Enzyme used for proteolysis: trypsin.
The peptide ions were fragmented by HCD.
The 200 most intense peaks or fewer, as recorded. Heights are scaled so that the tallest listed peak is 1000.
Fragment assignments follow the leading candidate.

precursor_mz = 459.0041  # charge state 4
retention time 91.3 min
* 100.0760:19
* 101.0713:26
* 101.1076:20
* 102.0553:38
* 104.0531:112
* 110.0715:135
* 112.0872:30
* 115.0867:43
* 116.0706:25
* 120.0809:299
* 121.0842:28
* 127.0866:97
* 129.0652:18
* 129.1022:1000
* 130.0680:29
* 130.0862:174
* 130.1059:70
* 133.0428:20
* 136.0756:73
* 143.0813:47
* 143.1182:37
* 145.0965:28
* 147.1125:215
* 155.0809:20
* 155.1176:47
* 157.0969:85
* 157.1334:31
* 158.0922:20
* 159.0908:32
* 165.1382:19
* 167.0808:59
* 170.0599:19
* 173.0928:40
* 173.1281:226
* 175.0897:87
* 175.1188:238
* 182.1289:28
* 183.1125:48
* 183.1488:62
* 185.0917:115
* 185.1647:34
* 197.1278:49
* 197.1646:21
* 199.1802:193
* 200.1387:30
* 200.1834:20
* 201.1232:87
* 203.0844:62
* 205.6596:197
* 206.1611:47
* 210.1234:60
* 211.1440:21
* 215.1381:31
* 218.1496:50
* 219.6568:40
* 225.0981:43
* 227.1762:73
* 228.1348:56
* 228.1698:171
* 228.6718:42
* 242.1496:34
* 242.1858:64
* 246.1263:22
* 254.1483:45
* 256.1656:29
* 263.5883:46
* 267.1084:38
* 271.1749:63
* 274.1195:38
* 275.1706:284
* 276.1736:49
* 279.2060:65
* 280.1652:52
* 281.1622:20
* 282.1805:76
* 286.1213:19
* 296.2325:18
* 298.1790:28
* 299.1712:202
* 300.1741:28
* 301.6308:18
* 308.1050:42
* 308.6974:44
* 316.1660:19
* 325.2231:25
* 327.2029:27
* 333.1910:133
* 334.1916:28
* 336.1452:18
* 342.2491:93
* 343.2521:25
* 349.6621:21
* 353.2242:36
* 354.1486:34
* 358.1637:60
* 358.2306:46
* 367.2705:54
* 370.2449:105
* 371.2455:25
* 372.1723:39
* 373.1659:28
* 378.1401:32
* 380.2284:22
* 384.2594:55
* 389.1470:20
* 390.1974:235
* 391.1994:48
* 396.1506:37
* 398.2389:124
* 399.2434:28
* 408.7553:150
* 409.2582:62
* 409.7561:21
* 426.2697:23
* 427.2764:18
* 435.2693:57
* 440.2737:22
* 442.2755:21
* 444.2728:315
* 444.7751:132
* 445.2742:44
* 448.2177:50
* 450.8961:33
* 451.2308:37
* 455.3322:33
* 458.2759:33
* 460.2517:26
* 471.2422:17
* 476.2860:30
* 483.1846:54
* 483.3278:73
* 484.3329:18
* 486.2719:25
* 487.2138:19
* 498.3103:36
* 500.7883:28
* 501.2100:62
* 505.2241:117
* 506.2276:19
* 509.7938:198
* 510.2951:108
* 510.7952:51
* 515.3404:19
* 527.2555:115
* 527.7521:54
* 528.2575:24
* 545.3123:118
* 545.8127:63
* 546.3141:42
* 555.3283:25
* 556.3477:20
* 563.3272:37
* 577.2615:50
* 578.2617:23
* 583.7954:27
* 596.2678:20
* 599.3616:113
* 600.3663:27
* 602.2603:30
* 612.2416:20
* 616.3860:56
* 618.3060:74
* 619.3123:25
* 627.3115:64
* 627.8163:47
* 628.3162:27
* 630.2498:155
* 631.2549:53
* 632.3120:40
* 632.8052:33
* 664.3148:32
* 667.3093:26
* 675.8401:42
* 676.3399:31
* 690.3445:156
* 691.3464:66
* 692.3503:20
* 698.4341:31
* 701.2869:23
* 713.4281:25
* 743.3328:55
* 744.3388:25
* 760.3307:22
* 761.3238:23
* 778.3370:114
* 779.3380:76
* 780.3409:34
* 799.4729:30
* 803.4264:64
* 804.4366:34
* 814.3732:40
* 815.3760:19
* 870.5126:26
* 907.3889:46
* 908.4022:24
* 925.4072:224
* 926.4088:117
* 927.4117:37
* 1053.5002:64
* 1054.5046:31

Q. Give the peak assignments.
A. 101.1076 is imm(K); 120.0809 is imm(F); 121.0842 is imm(F) 13C; 129.1022 is y1-18; 130.0862 is y1-17; 130.1059 is y1-18 13C; 133.0428 is imm(C(cam)); 147.1125 is y1; 200.1387 is y2-18; 201.1232 is y2-17; 218.1496 is y2; 242.1496 is int. AAV; 242.1858 is b2; 271.1749 is int. KAA; 275.1706 is y3; 276.1736 is y3 13C; 282.1805 is b6-17(2+); 370.2449 is int. KAAV; 371.2455 is int. KAAV 13C; 384.2594 is b4; 389.1470 is int. C[Carbamidomethyl]LD; 390.1974 is y4; 391.1994 is y4 13C; 426.2697 is int. PSIK; 450.8961 is y12(3+); 451.2308 is y12(3+) 13C; 455.3322 is a5; 476.2860 is int. SIKF; 483.3278 is b5; 484.3329 is b5 13C; 487.2138 is y5-18; 505.2241 is y5; 506.2276 is y5 13C; 527.2555 is y9(2+); 527.7521 is y9(2+) 13C; 528.2575 is y9(2+) 13C2; 583.7954 is y10(2+); 618.3060 is y6; 619.3123 is y6 13C; 627.3115 is y11(2+); 627.8163 is y11(2+) 13C; 628.3162 is y11(2+) 13C2; 675.8401 is y12(2+); 676.3399 is y12(2+) 13C; 760.3307 is y7-18; 778.3370 is y7; 779.3380 is y7 13C; 780.3409 is y7 13C2; 907.3889 is y8-18; 925.4072 is y8; 926.4088 is y8 13C; 927.4117 is y8 13C2; 1053.5002 is y9; 1054.5046 is y9 13C

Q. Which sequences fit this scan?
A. IKAAVPSIKFC[Carbamidomethyl]LDN[Deamidated]GAK (firm)

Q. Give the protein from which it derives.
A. Phosphoglycerate kinase 1 (PGK1, P00558), residues 40 to 56.

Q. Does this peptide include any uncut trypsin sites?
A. The missed-cleavage count is 2, with no cut after K2 and K9.

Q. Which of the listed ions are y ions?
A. y1, y2, y3, y4, y5, y6, y7, y8, y9, y10, y11 and y12.

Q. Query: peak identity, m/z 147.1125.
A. Ion: y1. m/z: 147.1125. Corresponds to the last residue (K), charge 1+.